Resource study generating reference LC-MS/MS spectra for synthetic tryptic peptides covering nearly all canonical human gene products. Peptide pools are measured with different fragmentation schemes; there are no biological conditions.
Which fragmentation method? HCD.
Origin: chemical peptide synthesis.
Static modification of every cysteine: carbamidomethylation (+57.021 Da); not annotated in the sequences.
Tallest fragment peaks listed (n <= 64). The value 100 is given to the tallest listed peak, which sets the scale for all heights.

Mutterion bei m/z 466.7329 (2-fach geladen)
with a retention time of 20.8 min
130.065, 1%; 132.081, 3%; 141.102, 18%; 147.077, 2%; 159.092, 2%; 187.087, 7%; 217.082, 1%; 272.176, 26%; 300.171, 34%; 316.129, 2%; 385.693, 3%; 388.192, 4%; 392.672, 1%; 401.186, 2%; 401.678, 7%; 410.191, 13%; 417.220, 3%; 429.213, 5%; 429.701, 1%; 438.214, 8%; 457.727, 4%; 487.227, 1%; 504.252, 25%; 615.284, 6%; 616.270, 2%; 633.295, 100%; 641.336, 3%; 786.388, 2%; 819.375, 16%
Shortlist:
1. LWESNRQ: 0.99
Molecular formula: C40H61N13O13; Precursor mass error: +0.1 ppm; Cleavages seen: 5 of 6; Measured neutral mass: 931.451 Da; Residues the ladder does not order: N5-R6
Peaks accounted for: {"147.077": "y1", "159.092": "imm W", "217.082": "int(ES)", "272.176": "a2", "300.171": "b2", "316.129": "int(WE)", "401.186": "y6-H2O++", "401.678": "y6-NH3++", "410.191": "y6++", "417.220": "y3", "429.213": "b3", "457.727": "parent-H2O++", "487.227": "y4-NH3", "504.252": "y4", "615.284": "y5-H2O", "616.270": "y5-NH3", "633.295": "y5", "786.388": "b6", "819.375": "y6"}